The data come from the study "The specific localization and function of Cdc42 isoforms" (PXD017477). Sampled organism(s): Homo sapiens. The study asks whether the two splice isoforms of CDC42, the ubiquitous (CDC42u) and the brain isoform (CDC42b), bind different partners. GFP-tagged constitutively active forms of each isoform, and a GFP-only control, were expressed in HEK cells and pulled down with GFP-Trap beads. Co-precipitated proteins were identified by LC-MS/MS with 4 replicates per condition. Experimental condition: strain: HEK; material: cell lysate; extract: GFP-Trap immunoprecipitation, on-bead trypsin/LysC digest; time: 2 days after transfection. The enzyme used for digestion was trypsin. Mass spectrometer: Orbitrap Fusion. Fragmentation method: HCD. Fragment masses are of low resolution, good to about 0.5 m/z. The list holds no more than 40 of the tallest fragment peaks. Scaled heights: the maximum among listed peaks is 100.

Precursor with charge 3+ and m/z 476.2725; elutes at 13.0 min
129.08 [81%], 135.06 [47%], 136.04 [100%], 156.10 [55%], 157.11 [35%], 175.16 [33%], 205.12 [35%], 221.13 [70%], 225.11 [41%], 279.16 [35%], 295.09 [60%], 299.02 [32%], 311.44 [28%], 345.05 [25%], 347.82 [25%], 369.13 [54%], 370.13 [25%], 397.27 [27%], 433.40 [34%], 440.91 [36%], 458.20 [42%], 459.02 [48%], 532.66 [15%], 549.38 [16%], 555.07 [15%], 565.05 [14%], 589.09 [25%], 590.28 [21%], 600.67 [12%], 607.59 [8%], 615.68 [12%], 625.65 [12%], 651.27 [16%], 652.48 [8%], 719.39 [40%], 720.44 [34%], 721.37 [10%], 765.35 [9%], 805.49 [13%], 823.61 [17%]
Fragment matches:
y7 805.49
y11++ 600.67
b7++ 369.13
y1-H2O 129.08
Candidate: KVSHVADTKVNTK (0.90)
Formula: C61H107N19O20
Precursor mass error: +1.2 ppm
Backbone bonds with an ion: 3 of 12
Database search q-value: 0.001
Protein's organism: Homo sapiens
Neutral mass: 1425.796 Da